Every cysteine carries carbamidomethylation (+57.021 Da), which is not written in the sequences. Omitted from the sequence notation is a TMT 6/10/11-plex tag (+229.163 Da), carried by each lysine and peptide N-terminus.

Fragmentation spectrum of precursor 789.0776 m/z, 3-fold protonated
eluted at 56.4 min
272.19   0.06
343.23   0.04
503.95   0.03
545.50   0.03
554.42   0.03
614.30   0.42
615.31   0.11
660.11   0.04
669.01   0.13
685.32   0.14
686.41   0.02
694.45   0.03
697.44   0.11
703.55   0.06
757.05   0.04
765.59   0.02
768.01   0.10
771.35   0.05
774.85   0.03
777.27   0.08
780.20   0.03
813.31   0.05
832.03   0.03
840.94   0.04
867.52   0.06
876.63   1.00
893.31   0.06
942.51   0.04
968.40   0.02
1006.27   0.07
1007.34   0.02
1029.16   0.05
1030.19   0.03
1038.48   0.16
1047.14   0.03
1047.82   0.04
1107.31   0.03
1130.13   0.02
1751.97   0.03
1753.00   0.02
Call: GPPSEPVLTQTSEQAPSSAPR
Estimated probability: 0.99
Modified residues: only the fixed ones
Error: -0.6 ppm
Share of listed intensity explained: 82%
Bond coverage: 9 of 20
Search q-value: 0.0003
Protein match: Receptor-type tyrosine-protein phosphatase delta (PTPRD, P23468)
Species: Homo sapiens
Labelled peaks: [(272.19, "y(2)"), (614.30, "y(6)"), (685.32, "y(7)"), (813.31, "y(8)"), (942.51, "y(9)"), (697.44, "b(5)"), (893.31, "b(7)"), (669.01, "b(11)^2+"), (840.94, "b(14)^2+"), (1751.97, "b(15)"), (876.63, "b(15)^2+"), (968.40, "b(17)^2+"), (1047.82, "b(19)^2+"), (703.55, "b(12)-18^2+"), (768.01, "b(13)-18^2+"), (832.03, "b(14)-18^2+"), (867.52, "b(15)-18^2+"), (1038.48, "b(19)-18^2+"), (777.27, "b(13)^2+ or y(15)-18^2+"), (615.31, "y(6) isotope"), (686.41, "y(7) isotope"), (1753.00, "b(15) isotope")]

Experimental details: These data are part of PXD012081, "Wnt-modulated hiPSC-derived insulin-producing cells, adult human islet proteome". Sampled organism(s): Homo sapiens. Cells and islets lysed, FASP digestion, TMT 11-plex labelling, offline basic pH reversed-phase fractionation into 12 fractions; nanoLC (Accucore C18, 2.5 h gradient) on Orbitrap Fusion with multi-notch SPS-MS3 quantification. Sample details: run type: fraction series; material: hiPSC-derived pancreatic endocrine cells and adult pancreatic islets (mixed in TMT pool); extract: basic pH reversed-phase peptide fraction. Cleaved with trypsin. Measured on Orbitrap Fusion (CID). MS2 resolution: low (0.5 m/z tolerance).